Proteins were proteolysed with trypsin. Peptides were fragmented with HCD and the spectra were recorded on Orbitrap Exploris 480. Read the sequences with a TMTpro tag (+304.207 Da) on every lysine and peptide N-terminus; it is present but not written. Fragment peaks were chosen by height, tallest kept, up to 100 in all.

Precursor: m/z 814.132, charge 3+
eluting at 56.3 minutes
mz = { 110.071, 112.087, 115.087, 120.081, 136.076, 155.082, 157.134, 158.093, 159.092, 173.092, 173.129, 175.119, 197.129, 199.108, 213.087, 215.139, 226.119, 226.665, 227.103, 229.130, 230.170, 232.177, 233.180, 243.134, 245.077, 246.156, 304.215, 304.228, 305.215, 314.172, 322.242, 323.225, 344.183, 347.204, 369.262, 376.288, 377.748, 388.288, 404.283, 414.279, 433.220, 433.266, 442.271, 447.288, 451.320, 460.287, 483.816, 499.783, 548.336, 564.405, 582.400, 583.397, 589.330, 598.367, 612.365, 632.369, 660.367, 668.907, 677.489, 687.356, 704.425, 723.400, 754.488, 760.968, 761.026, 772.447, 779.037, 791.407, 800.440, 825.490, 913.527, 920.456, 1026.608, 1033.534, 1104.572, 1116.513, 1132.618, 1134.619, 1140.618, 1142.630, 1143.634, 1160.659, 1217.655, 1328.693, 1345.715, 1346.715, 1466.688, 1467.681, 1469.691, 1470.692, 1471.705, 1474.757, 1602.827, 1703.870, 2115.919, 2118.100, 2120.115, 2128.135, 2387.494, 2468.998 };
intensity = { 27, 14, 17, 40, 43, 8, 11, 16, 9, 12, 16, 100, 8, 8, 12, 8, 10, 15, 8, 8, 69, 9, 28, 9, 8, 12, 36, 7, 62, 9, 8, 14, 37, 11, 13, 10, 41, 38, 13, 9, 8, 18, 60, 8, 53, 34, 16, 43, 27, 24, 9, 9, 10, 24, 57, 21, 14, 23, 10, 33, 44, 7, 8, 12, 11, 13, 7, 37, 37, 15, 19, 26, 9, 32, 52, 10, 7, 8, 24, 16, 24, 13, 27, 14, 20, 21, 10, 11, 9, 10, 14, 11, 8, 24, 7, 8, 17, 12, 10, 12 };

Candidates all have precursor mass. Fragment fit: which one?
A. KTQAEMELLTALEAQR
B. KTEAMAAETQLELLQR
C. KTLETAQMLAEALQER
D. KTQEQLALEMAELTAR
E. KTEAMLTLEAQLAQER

The answer is D.

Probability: 99%
Peak identities:
ion	m/z
imm. R-NH3	112.087
y1-NH3	158.093
y1	175.119
y2-NH3	229.130
y2	246.156
intact tag	305.215
ALE internal	314.172
ELT internal	344.183
y3	347.204
b1^2+	369.262
y4	460.287
b3^2+	483.816
b4^2+	548.336
y5	589.330
b5^2+	612.365
y6	660.367
b6^2+	668.907
b7^2+	704.425
b8^2+	760.968
y7	791.407
b9^2+	825.490
y8	920.456
y9	1033.534
y10	1104.572
y11	1217.655
y12-NH3	1328.693
y12	1345.715
y12 M+1	1346.715
y13	1474.757
y14	1602.827
y15	1703.870